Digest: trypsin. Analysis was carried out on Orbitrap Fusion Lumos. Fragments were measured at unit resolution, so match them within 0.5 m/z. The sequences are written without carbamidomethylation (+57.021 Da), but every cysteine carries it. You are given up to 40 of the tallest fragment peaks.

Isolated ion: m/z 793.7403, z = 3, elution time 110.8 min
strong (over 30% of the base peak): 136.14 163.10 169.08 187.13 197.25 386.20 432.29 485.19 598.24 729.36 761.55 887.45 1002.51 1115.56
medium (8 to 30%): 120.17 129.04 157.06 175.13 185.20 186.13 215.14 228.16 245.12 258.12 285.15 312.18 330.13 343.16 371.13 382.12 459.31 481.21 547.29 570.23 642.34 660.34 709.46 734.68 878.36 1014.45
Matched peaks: 175.13: y1 +R | 432.29: y4 +SGL | 547.29: y5 +D | 660.34: y6 +L | 887.45: y9 +GGL | 1002.51: y10 +D | 1115.56: y11 +I | 371.13: b3 +[-17.0265]-QVC | 485.19: b4 +N | 598.24: b5 +L | 157.06: y1-H2O | 642.34: y6-H2O | 343.16: a3 | 570.23: a5
Leading candidate: [-17.0265]-QVCNLADPVGQVIDGGLLDSGLR, probability 90%
Mass error: +3.8 ppm; Share of listed intensity explained: 39%; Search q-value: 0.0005; Residues whose order the peaks leave open: Q1-C3, A6-V12, G15-L17, S20-L22